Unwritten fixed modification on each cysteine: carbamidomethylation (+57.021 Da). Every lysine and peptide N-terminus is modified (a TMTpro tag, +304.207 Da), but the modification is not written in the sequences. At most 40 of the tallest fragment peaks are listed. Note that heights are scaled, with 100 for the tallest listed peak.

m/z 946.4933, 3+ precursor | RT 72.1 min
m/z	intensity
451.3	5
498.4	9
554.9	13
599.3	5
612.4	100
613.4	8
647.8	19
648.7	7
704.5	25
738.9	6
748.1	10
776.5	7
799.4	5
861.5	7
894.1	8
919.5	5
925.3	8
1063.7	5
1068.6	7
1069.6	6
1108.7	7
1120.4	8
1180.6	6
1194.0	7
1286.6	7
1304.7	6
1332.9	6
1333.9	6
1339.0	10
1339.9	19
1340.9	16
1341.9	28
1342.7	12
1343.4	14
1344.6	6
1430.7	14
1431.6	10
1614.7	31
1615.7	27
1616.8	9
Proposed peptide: KEELN[Deamidated]AISGPNEFAEFYNR - 0.99
Monoisotopic mass: 2836.4529 Da
Mass error: +1.8 ppm
Intensity explained: 63%
Protein: Splicing factor 3A subunit 3 (SF3A3, Q12874)
Order not shown by the fragments: K1-E3, P10-F13, A14-E15, Y17-R19
Peaks accounted for: 498.4 [b3²⁺], 554.9 [b4²⁺], 599.3 [y4], 612.4 [b5²⁺], 647.8 [b6²⁺], 704.5 [b7²⁺], 748.1 [b8²⁺], 776.5 [b9²⁺], 799.4 [y6], 1108.7 [b4], 1120.4 [b15²⁺], 1194.0 [b16²⁺], 1286.6 [y10], 1343.4 [y11], 1344.6 [y11 M+1], 1430.7 [y12], 1431.6 [y12 M+1], 1614.7 [y14], 1615.7 [y14 M+1]

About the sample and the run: Source species: Homo sapiens. Conditions of this sample: material: retina (macular punch inferior to fovea); mixed in multiplex: post-mortem interval 12 h and 18 h, 7 donors; fraction: high pH fraction 23% acetonitrile. Proteolysis was carried out with trypsin. Instrument: Orbitrap Eclipse; fragmentation: CID. Fragments were measured at unit resolution, so match them within 0.5 m/z.